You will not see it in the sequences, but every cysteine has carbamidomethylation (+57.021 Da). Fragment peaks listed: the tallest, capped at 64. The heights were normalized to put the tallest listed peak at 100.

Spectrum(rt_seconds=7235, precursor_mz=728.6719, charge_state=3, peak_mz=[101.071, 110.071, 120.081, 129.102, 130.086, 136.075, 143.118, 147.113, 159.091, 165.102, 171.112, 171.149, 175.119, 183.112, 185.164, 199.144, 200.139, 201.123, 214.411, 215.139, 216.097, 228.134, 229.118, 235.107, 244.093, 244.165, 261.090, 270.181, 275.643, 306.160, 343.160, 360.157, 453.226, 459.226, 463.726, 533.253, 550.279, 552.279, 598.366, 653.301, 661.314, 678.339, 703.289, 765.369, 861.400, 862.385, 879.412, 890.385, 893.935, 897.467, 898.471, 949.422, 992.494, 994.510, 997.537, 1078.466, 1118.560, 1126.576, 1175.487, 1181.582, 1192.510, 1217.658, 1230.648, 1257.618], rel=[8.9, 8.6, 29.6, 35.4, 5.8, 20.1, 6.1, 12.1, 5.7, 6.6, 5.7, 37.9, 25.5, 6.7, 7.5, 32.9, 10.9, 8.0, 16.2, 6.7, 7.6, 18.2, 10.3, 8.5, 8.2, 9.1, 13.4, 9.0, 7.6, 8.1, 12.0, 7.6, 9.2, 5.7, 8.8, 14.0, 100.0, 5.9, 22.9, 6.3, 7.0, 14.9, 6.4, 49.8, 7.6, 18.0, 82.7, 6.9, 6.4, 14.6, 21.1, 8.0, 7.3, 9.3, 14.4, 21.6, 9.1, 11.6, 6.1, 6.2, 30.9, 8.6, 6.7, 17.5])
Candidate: GGLDFTKDDENINSQPFMR
Certainty: firm
PTMs: none
Chemical formula: C93H142N26O33S
Calculated mass: 2182.9953 Da
Matched intensity: 56%
Cleavages seen: 12 of 18
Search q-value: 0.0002
Order taken from the database: G1-L3, F5-D9
Assignments:
m/z 175.119: y1
m/z 306.160: y2
m/z 453.226: y3
m/z 550.279: y4
m/z 275.643: y4²⁺
m/z 678.339: y5
m/z 765.369: y6
m/z 879.412: y7
m/z 992.494: y8
m/z 228.134: b3
m/z 343.160: b4
m/z 949.422: b9
m/z 1078.466: b10
m/z 1192.510: b11
m/z 653.301: b12²⁺
m/z 533.253: y4-NH3
m/z 661.314: y5-NH3
m/z 861.400: y7-H2O
m/z 862.385: y7-NH3
m/z 1175.487: b11-NH3
m/z 200.139: a3
m/z 143.118: internal GL-CO
m/z 171.112: internal GL
m/z 201.123: internal LD-CO
m/z 216.097: internal SQ
m/z 229.118: internal LD
m/z 244.093: internal EN
m/z 101.071: imm. Q
m/z 120.081: imm. F

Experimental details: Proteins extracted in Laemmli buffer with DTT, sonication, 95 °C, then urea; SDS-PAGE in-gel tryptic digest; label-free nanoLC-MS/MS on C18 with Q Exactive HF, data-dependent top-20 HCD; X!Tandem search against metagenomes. Conditions of this sample: organism: microbial mat metagenome (Epsilon- and Gammaproteobacteria); material: filamentous microbial biofilm; setting: shallow-water marine gas vent, about 3 m depth; extract: total protein, Laemmli buffer and urea, in-gel trypsin digest; method: label-free nanoLC-MS/MS, C18, Q Exactive HF, data-dependent acquisition. Digestion was done with trypsin.